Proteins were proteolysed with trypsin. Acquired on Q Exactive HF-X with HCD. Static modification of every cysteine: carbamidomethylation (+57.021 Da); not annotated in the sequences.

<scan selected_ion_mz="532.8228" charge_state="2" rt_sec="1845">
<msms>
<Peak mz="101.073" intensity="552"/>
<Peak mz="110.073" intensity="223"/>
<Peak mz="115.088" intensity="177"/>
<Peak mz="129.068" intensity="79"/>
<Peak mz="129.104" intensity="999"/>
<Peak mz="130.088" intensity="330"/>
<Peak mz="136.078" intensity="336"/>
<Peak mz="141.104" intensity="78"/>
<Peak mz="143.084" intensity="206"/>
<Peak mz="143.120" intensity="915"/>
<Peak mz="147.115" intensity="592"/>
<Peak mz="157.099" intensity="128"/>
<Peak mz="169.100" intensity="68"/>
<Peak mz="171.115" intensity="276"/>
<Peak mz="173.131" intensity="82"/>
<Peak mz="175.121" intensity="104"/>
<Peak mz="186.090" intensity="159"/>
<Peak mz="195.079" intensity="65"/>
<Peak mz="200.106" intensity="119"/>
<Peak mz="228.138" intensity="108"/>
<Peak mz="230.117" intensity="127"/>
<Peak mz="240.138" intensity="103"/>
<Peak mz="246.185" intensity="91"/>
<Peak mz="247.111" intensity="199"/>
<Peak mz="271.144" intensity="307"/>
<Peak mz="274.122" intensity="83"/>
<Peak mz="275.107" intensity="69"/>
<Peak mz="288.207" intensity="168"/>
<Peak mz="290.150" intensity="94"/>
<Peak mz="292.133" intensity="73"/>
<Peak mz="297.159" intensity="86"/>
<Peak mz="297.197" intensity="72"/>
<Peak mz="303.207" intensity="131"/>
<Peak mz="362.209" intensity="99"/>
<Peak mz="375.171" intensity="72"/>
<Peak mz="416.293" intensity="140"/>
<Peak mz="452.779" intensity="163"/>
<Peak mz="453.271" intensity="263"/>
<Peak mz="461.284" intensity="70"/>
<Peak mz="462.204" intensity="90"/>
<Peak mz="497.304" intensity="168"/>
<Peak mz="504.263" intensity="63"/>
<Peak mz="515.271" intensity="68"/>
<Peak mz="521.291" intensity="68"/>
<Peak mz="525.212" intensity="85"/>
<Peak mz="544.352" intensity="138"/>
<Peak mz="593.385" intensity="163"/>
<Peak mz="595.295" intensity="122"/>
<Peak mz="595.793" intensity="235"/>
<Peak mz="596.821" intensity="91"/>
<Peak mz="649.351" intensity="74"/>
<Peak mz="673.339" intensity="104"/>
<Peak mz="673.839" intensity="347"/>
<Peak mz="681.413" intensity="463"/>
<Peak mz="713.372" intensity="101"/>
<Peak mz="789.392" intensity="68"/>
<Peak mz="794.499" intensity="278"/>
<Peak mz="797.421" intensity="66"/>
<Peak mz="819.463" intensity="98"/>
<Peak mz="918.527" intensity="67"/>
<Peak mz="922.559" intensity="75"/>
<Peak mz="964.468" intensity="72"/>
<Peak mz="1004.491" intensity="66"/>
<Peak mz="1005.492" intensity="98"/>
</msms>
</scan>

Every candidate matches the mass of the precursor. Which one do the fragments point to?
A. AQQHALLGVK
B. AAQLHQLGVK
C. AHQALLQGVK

The answer is B. Totals of matched b and y ions: 9 for A, 15 for B and 8 for C.

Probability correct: 0.99
Explained peaks:
| m/z | ion |
|---|---|
| 147.115 | y1 +K |
| 246.185 | y2 +V |
| 303.207 | y3 +G |
| 416.293 | y4 +L |
| 544.352 | y5 +Q |
| 681.413 | y6 +H |
| 794.499 | y7 +L |
| 922.559 | y8 +Q |
| 497.304 | y9^2 +A |
| 143.084 | b2 +AA |
| 271.144 | b3 +Q |
| 521.291 | b5 +LH |
| 649.351 | b6 +Q |
| 819.463 | b8 +LG |
| 918.527 | b9 +V |
| 129.104 | y1-H2O |
| 130.088 | y1-NH3 |
| 453.271 | y8-NH3^2 |
| 504.263 | b5-NH3 |
| 115.088 | a2 |
| 101.073 | imm Q |
| 110.073 | imm H |